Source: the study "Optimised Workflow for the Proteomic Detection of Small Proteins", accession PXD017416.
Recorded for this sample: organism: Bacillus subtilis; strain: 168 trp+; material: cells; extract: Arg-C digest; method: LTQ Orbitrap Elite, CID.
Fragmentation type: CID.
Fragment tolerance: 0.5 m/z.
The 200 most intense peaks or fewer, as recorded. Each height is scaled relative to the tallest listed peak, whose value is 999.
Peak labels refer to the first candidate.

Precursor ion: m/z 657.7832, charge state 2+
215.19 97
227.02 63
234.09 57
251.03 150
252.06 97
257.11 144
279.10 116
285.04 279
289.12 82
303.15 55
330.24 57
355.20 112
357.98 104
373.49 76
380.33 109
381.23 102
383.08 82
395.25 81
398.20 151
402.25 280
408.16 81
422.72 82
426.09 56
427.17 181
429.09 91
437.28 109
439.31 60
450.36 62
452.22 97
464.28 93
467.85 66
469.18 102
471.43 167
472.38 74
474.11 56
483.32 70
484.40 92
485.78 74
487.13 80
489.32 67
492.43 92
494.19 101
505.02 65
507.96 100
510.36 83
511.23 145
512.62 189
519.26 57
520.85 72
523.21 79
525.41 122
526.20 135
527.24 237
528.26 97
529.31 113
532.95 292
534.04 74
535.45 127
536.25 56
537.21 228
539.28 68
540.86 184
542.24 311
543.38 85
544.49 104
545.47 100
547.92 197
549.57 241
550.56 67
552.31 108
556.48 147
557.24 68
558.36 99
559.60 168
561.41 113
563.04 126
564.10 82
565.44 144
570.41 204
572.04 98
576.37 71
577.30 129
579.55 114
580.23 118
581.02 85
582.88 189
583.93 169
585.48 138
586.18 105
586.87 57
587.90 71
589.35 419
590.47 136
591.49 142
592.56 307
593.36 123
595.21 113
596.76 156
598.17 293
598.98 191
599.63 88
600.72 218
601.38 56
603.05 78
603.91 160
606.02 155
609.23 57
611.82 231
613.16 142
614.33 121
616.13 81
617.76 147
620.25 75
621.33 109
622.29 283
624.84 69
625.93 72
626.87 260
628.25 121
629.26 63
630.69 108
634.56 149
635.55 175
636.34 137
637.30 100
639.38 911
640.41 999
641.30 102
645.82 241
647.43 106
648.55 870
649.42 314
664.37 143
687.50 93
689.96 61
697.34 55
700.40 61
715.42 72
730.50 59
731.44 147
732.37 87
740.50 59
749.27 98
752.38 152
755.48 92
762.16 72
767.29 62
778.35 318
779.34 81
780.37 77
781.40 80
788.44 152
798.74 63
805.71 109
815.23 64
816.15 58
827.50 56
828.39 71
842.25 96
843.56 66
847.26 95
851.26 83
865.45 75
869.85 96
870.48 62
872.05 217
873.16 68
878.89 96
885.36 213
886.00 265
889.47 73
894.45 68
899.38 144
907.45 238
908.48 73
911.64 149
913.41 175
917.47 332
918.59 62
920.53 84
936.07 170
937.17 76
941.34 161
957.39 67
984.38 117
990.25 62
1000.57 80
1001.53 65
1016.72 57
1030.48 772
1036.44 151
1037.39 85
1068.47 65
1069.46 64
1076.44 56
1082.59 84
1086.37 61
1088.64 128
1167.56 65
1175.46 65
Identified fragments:
mz,ion
289.12,y2+
402.25,y3+
664.37,y5+
778.35,y6+
907.45,y7+
1036.44,y8+
279.10,b2+
408.16,b3+
537.21,b4+
913.41,b7+
889.47,y7-H2O+
749.27,b6-NH3+
251.03,a2+
648.55,prec-H2O++
779.34,y6+ isotope
908.48,y7+ isotope
1037.39,y8+ isotope
Best hit: DYEENDFLNR [99%]
Calculated mass: 1313.5524 Da
Precursor mass error: -0.4 ppm
Matched intensity: 12%
Bond coverage: 6 of 9
Precursor neutral mass: 1313.552 Da